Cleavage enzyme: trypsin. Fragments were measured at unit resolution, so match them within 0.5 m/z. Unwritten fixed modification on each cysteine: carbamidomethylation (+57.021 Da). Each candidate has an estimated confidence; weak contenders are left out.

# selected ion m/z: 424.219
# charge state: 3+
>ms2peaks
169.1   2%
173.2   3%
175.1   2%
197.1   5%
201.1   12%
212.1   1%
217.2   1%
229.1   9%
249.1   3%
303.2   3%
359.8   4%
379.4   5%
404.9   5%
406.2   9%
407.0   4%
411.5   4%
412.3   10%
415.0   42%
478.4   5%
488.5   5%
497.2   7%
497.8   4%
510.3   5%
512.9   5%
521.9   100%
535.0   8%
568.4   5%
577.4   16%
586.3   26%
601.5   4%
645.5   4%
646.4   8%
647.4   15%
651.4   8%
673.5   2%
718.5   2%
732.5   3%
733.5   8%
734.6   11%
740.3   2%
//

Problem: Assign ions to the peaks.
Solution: 521.9 is y8++; 586.3 is y9++; 577.4 is y9-H2O++; 201.1 is a2; 229.1 is b2; 404.9 is y6++; 478.4 is y7++; 645.5 is y5; 303.2 is y2; 175.1 is y1

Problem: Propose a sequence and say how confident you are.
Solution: VESFYLNDKR (99%)

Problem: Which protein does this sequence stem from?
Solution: Uncharacterized protein (NWMN_0120, A0A0H3K6D7), residues 52 to 61.

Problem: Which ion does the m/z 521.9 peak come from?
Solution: m/z 521.9, ion y8++, the last 8 residues (SFYLNDKR), charge 2+.